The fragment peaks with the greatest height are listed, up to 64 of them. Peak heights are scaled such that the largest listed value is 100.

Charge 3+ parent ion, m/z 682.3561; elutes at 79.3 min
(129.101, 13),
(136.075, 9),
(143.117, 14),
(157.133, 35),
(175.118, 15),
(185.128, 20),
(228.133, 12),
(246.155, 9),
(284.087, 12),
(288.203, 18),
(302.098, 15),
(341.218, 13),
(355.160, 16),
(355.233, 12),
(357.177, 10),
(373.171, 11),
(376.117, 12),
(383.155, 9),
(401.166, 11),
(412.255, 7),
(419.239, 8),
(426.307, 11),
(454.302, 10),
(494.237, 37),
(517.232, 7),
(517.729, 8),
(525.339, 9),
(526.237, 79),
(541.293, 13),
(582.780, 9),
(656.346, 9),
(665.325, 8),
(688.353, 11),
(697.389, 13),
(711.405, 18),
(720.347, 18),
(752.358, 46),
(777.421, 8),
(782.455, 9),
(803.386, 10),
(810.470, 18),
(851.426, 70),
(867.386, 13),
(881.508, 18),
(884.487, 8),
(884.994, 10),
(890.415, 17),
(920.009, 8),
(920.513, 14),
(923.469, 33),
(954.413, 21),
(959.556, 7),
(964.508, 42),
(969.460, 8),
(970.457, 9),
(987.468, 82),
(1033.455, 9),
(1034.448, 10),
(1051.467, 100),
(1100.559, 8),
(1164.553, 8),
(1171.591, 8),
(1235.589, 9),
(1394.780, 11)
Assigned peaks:
y1 175.118
y2 246.155
y6 720.347
y7 867.386
y8 954.413
y9 1051.467
y9²⁺ 526.237
y10 1164.553
y10²⁺ 582.780
y11 1235.589
b2 185.128
b4 355.233
b5 454.302
b6 525.339
b8 711.405
b9 810.470
b10 881.508
y6-CH4SO 656.346
y7-CH4SO 803.386
y8-CH4SO 890.415
y9-CH4SO 987.468
y9-H2O 1033.455
y9-NH3 1034.448
y9-CH4SO²⁺ 494.237
y9-H2O²⁺ 517.232
y9-NH3²⁺ 517.729
y11-CH4SO 1171.591
y14-NH3²⁺ 752.358
a2 157.133
a5 426.307
internal GVA 228.133
internal LGVA 341.218
internal GVAE 357.177
Interpretation: ALLGVAEGVALPSM[Oxidation]NNM[Oxidation]VAR [very strong]
Molecular formula: C86H149N25O28S2 | Bonds covered: 13 of 19 | Measured neutral mass: 2044.046 Da | Stretches of unproven order: A1-L2, L3-G4, E7-G8, N15-V18

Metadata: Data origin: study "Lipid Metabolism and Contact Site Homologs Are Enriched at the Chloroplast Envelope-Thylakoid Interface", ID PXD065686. Taxonomy: Lathyrus oleraceus. Sample conditions: material: chloroplast membrane fraction; extract: sucrose gradient membrane fraction, in-gel tryptic digest. Digestion was done with trypsin. MS instrument: Orbitrap Eclipse.